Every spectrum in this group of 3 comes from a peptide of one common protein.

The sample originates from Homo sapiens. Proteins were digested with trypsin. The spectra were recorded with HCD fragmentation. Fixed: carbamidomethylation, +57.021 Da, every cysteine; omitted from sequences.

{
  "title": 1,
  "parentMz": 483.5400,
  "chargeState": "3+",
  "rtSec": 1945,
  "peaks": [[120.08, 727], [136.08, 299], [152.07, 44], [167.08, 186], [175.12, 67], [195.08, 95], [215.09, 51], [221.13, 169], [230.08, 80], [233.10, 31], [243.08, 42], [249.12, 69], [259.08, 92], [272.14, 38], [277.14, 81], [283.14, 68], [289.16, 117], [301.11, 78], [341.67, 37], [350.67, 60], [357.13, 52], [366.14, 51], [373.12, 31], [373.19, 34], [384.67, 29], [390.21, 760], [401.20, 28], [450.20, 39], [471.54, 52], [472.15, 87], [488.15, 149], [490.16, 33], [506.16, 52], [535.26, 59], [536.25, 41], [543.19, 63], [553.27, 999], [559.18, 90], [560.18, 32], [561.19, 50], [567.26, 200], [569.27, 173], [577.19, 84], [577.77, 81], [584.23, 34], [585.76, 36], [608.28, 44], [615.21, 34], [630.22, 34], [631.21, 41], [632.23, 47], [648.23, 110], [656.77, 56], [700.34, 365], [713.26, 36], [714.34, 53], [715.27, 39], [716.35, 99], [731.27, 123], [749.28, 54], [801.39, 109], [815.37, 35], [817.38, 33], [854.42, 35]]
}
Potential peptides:
1) EM(ox)NDAATFYTNR	90%
Assigned peaks:
y4	553.27
y3	390.21
immonium F	120.08
y5	700.34
immonium Y	136.08
internal-TF-CO	221.13
b4-H2O	488.15
b7-H2O	731.27
y2	289.16
b6	648.23
y6	801.39
b2-H2O	259.08
b5-H2O	559.18
y10-H2O(2+)	577.77
y4(2+)	277.14
internal-ND	230.08
internal-NDA	301.11
internal-TF	249.12
y1	175.12
y5(2+)	350.67
y4-H2O	535.26
b7	749.28
b4	506.16
b6-NH3	631.21
y4-NH3	536.25
y2-NH3	272.14
y5-H2O(2+)	341.67
y7-H2O	854.42
b6-H2O	630.22
y3-NH3	373.19
b6-CH4SO	584.23
b3-H2O	373.12
y6(2+)	401.20

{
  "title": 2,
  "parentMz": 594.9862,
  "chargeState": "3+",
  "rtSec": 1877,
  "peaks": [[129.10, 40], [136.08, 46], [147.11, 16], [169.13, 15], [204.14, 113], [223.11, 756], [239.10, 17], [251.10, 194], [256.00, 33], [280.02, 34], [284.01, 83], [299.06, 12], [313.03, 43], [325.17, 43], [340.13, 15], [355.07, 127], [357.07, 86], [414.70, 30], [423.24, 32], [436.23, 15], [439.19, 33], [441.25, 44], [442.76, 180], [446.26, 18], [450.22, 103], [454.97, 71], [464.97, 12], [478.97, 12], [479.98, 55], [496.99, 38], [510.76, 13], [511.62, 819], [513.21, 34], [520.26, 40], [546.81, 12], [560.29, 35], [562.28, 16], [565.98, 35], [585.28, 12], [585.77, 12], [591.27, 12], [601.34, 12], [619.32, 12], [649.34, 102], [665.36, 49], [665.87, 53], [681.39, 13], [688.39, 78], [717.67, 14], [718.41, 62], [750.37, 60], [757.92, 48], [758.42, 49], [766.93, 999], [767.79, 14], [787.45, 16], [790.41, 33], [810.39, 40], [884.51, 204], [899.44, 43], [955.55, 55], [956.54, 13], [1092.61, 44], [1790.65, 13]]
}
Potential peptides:
1) SYPSQKHAPVLELEGK	99%
Assigned peaks:
y14(2+)	766.93
y14(3+)	511.62
a2	223.11
y8	884.51
b2	251.10
y8(2+)	442.76
y2	204.14
b8(2+)	450.22
internal-PSQKHA	649.34
y6	688.39
y13(2+)	718.41
y9	955.55
y14-NH3(2+)	758.42
y14-H2O(2+)	757.92
immonium Y	136.08
y10	1092.61
internal-PSQK	441.25
b8	899.44
b7-H2O	810.39
y1-H2O	129.10
y15(3+)	565.98
b14(2+)	790.41
b7(2+)	414.70
y4	446.26
y7	787.45
y1	147.11
y10(2+)	546.81

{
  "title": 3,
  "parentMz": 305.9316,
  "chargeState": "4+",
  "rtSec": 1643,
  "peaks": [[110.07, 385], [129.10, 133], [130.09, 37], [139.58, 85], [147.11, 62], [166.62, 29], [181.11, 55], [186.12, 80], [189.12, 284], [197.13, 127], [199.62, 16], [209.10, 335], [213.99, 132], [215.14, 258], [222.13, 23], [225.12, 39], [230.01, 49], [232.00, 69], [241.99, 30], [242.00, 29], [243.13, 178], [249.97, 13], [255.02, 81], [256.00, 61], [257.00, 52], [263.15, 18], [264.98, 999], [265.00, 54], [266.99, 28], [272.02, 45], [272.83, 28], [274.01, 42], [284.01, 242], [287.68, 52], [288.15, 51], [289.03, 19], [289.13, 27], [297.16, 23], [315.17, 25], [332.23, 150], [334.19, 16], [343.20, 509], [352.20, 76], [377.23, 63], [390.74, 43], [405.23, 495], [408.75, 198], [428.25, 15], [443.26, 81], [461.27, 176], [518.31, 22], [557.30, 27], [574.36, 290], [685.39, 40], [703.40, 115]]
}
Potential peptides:
1) HAPVLELEGKK	99%
Assigned peaks:
y6-H2O(2+)	343.20
b4	405.23
immonium H	110.07
b2	209.10
y5	574.36
internal-LE-CO	215.14
y7(2+)	408.75
internal-LE	243.13
y4	461.27
y3	332.23
y1-H2O	129.10
internal-PV	197.13
y6	703.40
y4-H2O	443.26
internal-GK	186.12
y6(2+)	352.20
a4	377.23
y1	147.11
a2	181.11
y5(2+)	287.68
b3-H2O	288.15
y6-H2O	685.39
internal-LE-H2O	225.12
y1-NH3	130.09
y3(2+)	166.62
y7(3+)	272.83
internal-EGK	315.17
y4-H2O(2+)	222.13
internal-EGK-H2O	297.16
b5	518.31
internal-LEGK	428.25

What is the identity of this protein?
Adenylyl cyclase-associated protein 2 (CAP2, P40123).

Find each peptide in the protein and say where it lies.
EMNDAATFYTNR (158-169), SYPSQKHAPVLELEGK (315-330), HAPVLELEGKK (321-331).

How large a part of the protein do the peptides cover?
29 of 477 residues (6%).